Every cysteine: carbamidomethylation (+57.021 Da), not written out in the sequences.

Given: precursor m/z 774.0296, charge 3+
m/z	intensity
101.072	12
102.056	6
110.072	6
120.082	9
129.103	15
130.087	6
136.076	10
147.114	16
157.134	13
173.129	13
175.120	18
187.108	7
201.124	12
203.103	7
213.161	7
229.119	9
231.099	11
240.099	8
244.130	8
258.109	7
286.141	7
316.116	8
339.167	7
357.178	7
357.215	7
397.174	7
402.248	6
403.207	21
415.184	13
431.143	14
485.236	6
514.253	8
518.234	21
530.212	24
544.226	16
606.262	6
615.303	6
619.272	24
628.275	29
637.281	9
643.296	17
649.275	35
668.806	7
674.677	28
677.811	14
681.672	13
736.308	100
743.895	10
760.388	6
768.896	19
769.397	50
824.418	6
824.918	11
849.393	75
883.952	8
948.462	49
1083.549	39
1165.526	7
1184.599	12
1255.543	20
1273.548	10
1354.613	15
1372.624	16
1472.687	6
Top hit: LSQMQSHASDTSVVLSMDNNR
ID confidence: 90%
Formula: C92H154N30O36S2; Cleavages seen: 9 of 20; Species: Homo sapiens; Order not shown by the fragments: L1-S2, Q3-S12
Explained peaks:
m/z 101.072: immonium Q
m/z 110.072: immonium H
m/z 173.129: a2+
m/z 175.120: y1+
m/z 187.108: int SV
m/z 201.124: b2+
m/z 213.161: int VL
m/z 403.207: y3+
m/z 518.234: y4+
m/z 628.275: b12-H2O++
m/z 637.281: b12++
m/z 649.275: y5+
m/z 677.811: b13-H2O++
m/z 736.308: y6+
m/z 849.393: y7+
m/z 948.462: y8+
m/z 1255.543: b12-H2O+
m/z 1273.548: b12+
m/z 1354.613: b13-H2O+
m/z 1372.624: b13+

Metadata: The sample comes from Homo sapiens. Sample details: material: saliva; clinical group: healthy; fraction: 8. Fragmentation was carried out by HCD.